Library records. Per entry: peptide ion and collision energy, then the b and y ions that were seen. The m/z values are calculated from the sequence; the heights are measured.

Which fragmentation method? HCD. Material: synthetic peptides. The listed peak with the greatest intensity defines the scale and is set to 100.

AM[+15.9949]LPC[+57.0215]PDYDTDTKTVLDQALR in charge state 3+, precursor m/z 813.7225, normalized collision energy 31
mz 175.1190; height 7; ann y1 / mz 219.0798; height 100; ann b2
mz 288.2030; height 2; ann y2 / mz 332.1638; height 19; ann b3
mz 359.2401; height 2; ann y3 / mz 487.2987; height 21; ann y4
mz 522.3140; height 1; ann y9++ / mz 572.8379; height 5; ann y10++
mz 602.3256; height 8; ann y5 / mz 680.8752; height 4; ann y12++
mz 715.4097; height 14; ann y6 / mz 738.3887; height 2; ann y13++
mz 819.9203; height 9; ann y14++ / mz 877.4338; height 2; ann y15++
mz 915.5258; height 21; ann y8 / mz 925.9601; height 56; ann y16++
mz 1005.9755; height 12; ann y17++ / mz 1043.6207; height 6; ann y9
mz 1054.5018; height 34; ann y18++ / mz 1111.0439; height 5; ann y19++
mz 1144.6685; height 11; ann y10 / mz 1259.6954; height 4; ann y11
mz 1360.7430; height 5; ann y12 / mz 1475.7700; height 4; ann y13

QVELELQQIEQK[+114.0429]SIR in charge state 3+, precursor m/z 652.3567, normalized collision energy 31
mz 175.1190; height 21; ann y1 / mz 228.1343; height 12; ann b2
mz 288.2030; height 13; ann y2 / mz 309.1901; height 3; ann y4++
mz 357.1768; height 7; ann b3 / mz 373.2194; height 3; ann y5++
mz 375.2350; height 35; ann y3 / mz 437.7407; height 7; ann y6++
mz 470.2609; height 4; ann b4 / mz 494.2827; height 8; ann y7++
mz 558.3120; height 7; ann y8++ / mz 599.3035; height 15; ann b5
mz 617.3729; height 30; ann y4 / mz 622.3413; height 14; ann y9++
mz 678.8834; height 27; ann y10++ / mz 712.3876; height 9; ann b6
mz 743.4046; height 21; ann y11++ / mz 745.4315; height 39; ann y5
mz 799.9467; height 12; ann y12++ / mz 840.4462; height 7; ann b7
mz 864.4680; height 10; ann y13++ / mz 874.4741; height 100; ann y6
mz 968.5048; height 5; ann b8 / mz 987.5582; height 51; ann y7
mz 1115.6167; height 32; ann y8 / mz 1243.6753; height 9; ann y9

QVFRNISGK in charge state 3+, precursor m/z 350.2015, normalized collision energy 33
mz 147.1128; height 80; ann y1 / mz 204.1343; height 76; ann y2
mz 228.1343; height 9; ann b2 / mz 291.1663; height 100; ann y3
mz 337.7008; height 17; ann y6++ / mz 411.2350; height 33; ann y7++
mz 451.7458; height 23; ann b8++ / mz 460.7693; height 9; ann y8++
mz 518.2933; height 9; ann y5 / mz 531.3038; height 21; ann b4
mz 645.3467; height 4; ann b5 / mz 674.3944; height 6; ann y6
mz 821.4628; height 4; ann y7

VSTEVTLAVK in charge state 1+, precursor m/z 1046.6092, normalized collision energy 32
mz 147.1128; height 14; ann y1 / mz 187.1077; height 9; ann b2
mz 246.1812; height 17; ann y2 / mz 317.2183; height 53; ann y3
mz 417.1980; height 100; ann b4 / mz 430.3024; height 69; ann y4
mz 516.2664; height 35; ann b5 / mz 531.3501; height 100; ann y5
mz 617.3141; height 40; ann b6 / mz 630.4185; height 31; ann y6
mz 730.3981; height 35; ann b7 / mz 801.4352; height 76; ann b8
mz 860.5088; height 14; ann y8 / mz 900.5037; height 14; ann b9
mz 947.5408; height 12; ann y9

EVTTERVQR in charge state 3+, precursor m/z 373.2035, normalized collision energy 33
mz 175.1190; height 19; ann y1 / mz 279.6772; height 15; ann y4++
mz 303.1775; height 7; ann y2 / mz 344.1985; height 21; ann y5++
mz 394.7223; height 60; ann y6++ / mz 402.2459; height 11; ann y3
mz 408.2165; height 1; ann b7++ / mz 445.2462; height 100; ann y7++
mz 494.7803; height 7; ann y8++ / mz 687.3896; height 3; ann y5